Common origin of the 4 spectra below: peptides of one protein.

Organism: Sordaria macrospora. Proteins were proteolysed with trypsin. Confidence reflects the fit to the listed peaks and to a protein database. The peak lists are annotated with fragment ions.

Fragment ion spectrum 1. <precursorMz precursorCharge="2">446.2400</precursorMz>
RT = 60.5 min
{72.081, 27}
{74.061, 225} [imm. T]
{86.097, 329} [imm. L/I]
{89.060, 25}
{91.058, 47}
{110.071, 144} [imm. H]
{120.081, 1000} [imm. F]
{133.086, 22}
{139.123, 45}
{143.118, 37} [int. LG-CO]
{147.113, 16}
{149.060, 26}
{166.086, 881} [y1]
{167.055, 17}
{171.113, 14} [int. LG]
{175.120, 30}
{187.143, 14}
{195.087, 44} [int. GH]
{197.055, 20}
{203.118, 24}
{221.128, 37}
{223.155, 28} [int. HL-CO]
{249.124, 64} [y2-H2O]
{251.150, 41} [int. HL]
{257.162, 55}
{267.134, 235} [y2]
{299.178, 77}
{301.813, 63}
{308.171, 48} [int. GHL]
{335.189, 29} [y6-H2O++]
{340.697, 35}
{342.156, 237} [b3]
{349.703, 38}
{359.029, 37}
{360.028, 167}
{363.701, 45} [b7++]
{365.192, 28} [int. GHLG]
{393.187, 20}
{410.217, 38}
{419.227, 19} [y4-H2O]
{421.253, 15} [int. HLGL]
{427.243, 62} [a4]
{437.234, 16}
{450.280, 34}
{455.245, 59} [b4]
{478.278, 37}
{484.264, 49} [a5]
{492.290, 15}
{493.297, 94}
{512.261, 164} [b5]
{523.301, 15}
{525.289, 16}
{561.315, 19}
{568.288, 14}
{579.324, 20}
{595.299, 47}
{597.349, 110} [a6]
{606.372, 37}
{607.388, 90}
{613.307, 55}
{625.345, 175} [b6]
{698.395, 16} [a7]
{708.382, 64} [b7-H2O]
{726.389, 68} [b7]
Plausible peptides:
- FGHLGLTF - probable, 95%

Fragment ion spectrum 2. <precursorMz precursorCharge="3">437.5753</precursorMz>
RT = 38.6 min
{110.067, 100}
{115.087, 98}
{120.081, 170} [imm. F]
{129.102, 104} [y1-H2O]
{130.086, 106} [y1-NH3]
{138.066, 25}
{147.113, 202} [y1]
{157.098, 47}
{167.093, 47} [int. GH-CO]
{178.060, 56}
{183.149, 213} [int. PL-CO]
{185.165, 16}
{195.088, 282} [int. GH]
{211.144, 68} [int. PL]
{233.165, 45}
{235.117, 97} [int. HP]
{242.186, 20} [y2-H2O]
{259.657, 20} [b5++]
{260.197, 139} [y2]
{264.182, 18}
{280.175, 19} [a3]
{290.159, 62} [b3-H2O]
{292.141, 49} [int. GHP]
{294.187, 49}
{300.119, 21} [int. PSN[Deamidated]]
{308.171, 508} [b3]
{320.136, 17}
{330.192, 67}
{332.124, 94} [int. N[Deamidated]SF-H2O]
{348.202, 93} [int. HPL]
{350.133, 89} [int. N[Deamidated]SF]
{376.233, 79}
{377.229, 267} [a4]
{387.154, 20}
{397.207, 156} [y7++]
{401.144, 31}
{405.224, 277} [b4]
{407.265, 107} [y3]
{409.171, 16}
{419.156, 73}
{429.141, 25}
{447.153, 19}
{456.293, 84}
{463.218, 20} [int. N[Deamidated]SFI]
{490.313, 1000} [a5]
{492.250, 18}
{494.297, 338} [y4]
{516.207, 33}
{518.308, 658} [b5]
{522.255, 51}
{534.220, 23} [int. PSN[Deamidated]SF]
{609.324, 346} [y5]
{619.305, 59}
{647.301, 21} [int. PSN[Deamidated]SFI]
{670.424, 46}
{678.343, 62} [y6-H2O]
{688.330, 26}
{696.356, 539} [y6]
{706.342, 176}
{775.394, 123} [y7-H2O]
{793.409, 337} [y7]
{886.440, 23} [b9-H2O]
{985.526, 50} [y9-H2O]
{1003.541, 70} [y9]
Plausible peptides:
- LGHPLPSN[Deamidated]SFIK - confident, 99%

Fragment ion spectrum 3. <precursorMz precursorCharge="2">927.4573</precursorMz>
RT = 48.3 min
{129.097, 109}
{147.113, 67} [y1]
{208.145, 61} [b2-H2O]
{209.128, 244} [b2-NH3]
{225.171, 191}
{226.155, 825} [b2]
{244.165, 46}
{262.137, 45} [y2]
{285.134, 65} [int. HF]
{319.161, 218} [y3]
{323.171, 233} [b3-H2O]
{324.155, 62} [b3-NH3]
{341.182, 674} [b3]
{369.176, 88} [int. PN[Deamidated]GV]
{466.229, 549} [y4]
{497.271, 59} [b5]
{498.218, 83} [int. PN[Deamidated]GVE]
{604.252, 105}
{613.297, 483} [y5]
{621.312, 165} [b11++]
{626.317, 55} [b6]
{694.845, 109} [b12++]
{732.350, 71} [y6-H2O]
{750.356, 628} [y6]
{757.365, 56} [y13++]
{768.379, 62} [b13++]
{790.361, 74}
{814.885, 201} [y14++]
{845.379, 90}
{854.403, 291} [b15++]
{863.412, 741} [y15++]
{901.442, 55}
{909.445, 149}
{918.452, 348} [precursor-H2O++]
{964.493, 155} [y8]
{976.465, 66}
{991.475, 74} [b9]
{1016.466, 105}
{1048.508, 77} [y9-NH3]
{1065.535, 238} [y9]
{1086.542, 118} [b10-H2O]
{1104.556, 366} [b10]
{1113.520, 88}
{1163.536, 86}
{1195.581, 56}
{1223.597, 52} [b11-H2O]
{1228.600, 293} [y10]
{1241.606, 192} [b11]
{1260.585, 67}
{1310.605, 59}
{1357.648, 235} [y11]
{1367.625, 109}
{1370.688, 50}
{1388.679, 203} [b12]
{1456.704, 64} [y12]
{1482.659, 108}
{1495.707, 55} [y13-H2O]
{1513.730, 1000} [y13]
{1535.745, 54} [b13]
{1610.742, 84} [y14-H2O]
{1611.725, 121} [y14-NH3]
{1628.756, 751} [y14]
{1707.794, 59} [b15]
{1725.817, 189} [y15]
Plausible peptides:
- KPN[Deamidated]GVEYTTIHFFGDK - confident, 99%

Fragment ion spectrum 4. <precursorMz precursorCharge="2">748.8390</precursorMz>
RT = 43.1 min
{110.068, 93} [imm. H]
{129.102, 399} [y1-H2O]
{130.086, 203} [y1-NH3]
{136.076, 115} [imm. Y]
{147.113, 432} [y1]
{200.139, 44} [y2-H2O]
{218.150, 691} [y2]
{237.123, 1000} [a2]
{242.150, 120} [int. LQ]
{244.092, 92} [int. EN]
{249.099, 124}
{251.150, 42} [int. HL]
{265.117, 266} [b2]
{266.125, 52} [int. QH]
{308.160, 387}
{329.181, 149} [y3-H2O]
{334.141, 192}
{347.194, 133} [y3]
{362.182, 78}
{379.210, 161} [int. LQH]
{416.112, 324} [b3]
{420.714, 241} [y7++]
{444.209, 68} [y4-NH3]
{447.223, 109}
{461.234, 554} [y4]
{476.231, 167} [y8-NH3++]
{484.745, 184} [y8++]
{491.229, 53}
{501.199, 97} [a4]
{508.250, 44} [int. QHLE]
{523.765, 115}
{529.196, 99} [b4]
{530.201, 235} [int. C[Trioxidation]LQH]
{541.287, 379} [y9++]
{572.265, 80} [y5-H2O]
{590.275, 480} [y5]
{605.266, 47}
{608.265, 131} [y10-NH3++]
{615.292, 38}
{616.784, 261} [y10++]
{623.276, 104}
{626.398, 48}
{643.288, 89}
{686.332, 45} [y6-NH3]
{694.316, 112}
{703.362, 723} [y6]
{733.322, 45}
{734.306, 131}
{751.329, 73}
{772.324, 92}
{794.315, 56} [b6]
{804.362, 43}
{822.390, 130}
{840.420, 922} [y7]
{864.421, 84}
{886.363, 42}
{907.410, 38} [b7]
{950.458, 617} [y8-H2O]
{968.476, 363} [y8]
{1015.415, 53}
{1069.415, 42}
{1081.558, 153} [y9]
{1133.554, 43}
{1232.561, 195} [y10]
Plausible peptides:
- TYC[Trioxidation]LQHLENEAK - probable, 90%

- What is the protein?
  Phosphomannomutase (SMACR_00611, A0A8S8ZKK7).

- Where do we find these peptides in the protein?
  LGHPLPSNSFIK (91-102), FGHLGLTF (178-185), TYCLQHLENEAK (203-214), KPNGVEYTTIHFFGDK (215-230).

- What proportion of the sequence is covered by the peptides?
  The peptides cover 48 of the 267 residues, i.e. 18%.